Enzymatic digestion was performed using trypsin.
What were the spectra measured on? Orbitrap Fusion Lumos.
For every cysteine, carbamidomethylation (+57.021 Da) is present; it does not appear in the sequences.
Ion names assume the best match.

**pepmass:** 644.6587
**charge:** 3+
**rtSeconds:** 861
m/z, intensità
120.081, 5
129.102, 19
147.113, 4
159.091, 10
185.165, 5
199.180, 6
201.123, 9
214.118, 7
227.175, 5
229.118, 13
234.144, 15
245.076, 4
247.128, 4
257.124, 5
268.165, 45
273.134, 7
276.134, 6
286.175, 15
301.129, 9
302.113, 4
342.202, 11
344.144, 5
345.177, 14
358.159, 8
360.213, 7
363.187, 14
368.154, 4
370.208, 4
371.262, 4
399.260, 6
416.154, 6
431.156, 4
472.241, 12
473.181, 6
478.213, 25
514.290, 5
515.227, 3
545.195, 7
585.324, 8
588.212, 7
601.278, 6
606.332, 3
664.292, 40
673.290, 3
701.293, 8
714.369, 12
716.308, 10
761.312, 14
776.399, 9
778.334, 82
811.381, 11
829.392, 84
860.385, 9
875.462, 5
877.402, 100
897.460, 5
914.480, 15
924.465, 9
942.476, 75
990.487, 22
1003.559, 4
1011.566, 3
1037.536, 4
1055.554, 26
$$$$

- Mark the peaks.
  129.10  y1-18
147.11  y1
159.09  imm. W
199.18  internal LI-28
201.12  internal DL-28
214.12  internal VN
227.18  internal LI
229.12  internal DL
234.14  y2
245.08  internal ED
273.13  internal NW-28
301.13  internal NW
302.11  internal WD
342.20  internal DLI
344.14  internal DDL
345.18  y3-18
358.16  internal DLE
363.19  y3
416.15  internal NWD
431.16  internal WDE
472.24  b4
478.21  y4
515.23  internal VNWD
545.20  internal NWDE
585.32  b5
664.29  y5
714.37  b6
761.31  y6-17
778.33  y6
811.38  b7-18
829.39  b7
860.39  y7-17
877.40  y7
914.48  a8
924.47  b8-18
942.48  b8
990.49  y8
1055.55  b9

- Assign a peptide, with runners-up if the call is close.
  1. IKDDLEDLIVNWDESK	0.99

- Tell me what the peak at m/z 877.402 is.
  What appears at m/z 877.402 is y7, namely the last 7 residues (VNWDESK), charge 1+.

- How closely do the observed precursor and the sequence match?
  Calculated m/z: 644.6581; error: +1.0 ppm.